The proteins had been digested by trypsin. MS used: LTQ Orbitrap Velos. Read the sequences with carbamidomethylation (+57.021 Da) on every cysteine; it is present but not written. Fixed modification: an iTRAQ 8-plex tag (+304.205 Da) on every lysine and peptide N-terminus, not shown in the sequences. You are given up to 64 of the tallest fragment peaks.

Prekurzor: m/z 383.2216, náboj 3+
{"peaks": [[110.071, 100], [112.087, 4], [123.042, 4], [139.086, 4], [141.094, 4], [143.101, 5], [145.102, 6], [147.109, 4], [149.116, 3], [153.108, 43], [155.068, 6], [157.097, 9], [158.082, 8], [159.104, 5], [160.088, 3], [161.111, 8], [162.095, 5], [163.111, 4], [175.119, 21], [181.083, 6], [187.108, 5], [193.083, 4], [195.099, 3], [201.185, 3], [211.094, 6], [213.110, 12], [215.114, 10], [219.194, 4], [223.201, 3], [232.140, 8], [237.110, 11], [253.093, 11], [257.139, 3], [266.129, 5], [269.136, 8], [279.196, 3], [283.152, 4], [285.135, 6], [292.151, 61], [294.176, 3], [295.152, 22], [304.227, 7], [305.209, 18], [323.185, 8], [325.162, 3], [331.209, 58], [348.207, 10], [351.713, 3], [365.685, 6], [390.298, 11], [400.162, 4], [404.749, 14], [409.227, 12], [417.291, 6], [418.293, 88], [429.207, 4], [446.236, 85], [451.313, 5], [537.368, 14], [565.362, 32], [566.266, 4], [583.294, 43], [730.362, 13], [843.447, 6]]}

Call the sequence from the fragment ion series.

The precursor's neutral mass is 1146.643 Da, given m/z 383.2216 and charge 3+.

From a start of water plus a proton (19.018), the y ions read from the C-terminal end:
y1 175.119: +156.101 = R
y2 232.140: +57.021 = G
y3 331.209: +99.069 = V
y4 446.236: +115.027 = D
y5 583.294: +137.058 = H
y6 730.362: +147.068 = F
MH+ - last y ion: 417.29 = L/I with the terminal +304.21

From a start of one proton (1.007), the b ions read from the N-terminal end:
b1 418.293: +417.286 = L/I with the terminal +304.21
b2 565.362: +147.069 = F

Peptide matched to the spectrum: LFHDVGR, computed mass 1146.645 Da. These steps cannot tell L from I.

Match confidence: 0.99
Matched peaks:
imm. H 110.07
imm. R-NH3 112.09
VG internal 157.10
y1 175.12
y2-NH3 215.11
y2 232.14
HD internal 253.09
FH-CO internal 257.14
FH internal 285.14
y5^2 292.15
y3 331.21
b3^2 351.71
y6^2 365.69
a1 390.30
FHD internal 400.16
b4^2 409.23
b1 418.29
y4-NH3 429.21
y4 446.24
a2 537.37
b2 565.36
y5-NH3 566.27
y5 583.29
y6 730.36